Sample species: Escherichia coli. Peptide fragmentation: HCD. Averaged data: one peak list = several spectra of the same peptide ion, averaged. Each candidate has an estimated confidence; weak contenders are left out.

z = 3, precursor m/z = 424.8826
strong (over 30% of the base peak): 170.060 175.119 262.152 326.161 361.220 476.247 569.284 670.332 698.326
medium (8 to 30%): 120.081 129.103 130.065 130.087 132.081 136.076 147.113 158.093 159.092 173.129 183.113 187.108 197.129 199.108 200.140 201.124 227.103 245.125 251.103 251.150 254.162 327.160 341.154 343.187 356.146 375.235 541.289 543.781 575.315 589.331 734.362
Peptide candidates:
#1 WRPEEVDVSR - 99%
Modified residues: none
Molecular formula: C55H85N17O18
Calculated monoisotopic mass: 1271.6258 Da
Share of listed intensity explained: 64%
Bond coverage: 8 of 9
Source protein: Ribonucleoside-diphosphate reductase 1 subunit beta (nrdB, P69924)
Position in protein: 49-58
Residues the ladder does not order: P3-E4
Ions assigned: 175.119 is y1, 262.152 is y2, 361.220 is y3, 476.247 is y4, 575.315 is y5, 543.781 is y9^2, 343.187 is b2, 569.284 is b4, 698.326 is b5, 158.093 is y1-17, 245.125 is y2-17, 326.161 is b2-17, 341.154 is b5-17^2, 541.289 is a4, 670.332 is a5, 187.108 is int VS, 199.108 is int PE-28, 227.103 is int PE, 254.162 is int RP, 356.146 is int PEE, 159.092 is imm W, 327.160 is b2-17+i